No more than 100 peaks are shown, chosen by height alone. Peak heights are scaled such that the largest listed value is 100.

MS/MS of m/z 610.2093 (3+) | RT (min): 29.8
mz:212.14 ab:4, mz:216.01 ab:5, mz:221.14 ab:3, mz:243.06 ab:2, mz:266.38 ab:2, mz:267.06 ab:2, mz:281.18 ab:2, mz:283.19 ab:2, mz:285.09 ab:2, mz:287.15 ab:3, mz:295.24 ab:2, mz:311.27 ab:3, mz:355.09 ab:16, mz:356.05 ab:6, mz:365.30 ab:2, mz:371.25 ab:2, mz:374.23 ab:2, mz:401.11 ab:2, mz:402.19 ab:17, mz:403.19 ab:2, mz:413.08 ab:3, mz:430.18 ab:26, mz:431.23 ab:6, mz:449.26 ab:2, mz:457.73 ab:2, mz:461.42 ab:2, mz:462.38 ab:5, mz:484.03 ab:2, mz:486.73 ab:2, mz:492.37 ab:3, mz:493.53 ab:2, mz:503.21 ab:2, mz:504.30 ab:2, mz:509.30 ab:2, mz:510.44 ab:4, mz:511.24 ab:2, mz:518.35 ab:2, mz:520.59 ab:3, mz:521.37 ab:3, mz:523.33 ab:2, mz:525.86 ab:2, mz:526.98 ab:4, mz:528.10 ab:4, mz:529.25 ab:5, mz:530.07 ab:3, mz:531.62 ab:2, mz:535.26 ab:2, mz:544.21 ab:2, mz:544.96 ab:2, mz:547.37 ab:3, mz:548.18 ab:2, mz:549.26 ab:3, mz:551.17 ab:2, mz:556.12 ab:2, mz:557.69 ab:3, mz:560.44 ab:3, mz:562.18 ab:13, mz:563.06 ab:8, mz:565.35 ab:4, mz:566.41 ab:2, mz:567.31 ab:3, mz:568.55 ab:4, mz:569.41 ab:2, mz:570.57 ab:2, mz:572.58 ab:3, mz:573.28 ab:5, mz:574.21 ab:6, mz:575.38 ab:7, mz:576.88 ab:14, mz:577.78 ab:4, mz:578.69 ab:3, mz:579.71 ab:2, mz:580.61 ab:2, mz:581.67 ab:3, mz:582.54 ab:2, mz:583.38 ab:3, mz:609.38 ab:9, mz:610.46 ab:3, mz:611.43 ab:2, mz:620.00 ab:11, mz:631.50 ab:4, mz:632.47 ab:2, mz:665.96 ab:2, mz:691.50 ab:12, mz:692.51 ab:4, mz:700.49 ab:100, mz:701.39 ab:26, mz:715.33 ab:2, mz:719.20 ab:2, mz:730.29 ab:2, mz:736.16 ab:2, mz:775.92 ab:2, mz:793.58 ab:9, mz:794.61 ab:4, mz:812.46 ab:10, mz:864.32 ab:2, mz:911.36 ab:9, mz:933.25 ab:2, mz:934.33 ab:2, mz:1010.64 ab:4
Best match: Y[+79.9663]WC[+58.0055]DAEY[+79.9663]DAYRR (prob. 85%); alternatively something else (prob. 15%)
Source protein: Protein transport protein Sec16A (SEC16A, O15027); Position in protein: 1291-1302; Protein's organism: Homo sapiens
Peak assignments: y10++ = 700.49, b2 = 430.18, a2 = 402.19, y8++ = 562.18, y10-H2O++ = 691.50, y9++ = 620.00, y11++ = 793.58, b2 13C = 431.23, y4 = 565.35, y4 13C = 566.41

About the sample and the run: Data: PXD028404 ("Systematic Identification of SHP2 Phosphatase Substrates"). Material from Homo sapiens was analysed. The study identifies direct substrates of the tyrosine phosphatase SHP2 (PTPN11) by combining three phosphoproteomic experiments in SHP2-knockout HEK293 cells re-expressing wild-type or substrate-trapping (C459S/D425A) SHP2 after EGF stimulation. The experiments are pull-down of the trapping mutant complex, global phosphotyrosine profiling, and an in vitro dephosphorylation assay of vanadate-released trapped substrates. DOK1 pull-downs were used for validation. Sample conditions: strain: HEK293 SHP2 knockout; material: cells; genotype: SHP2 C459S/D425A substrate-trapping mutant; treatment: EGF; extract: SHP2 substrate-trap immunoprecipitation, PolyMAC phosphopeptide enrichment. Protease: trypsin. Instrument = LTQ Orbitrap Velos; fragmentation = CID. Low-resolution MS/MS; allow 0.5 m/z on fragment masses.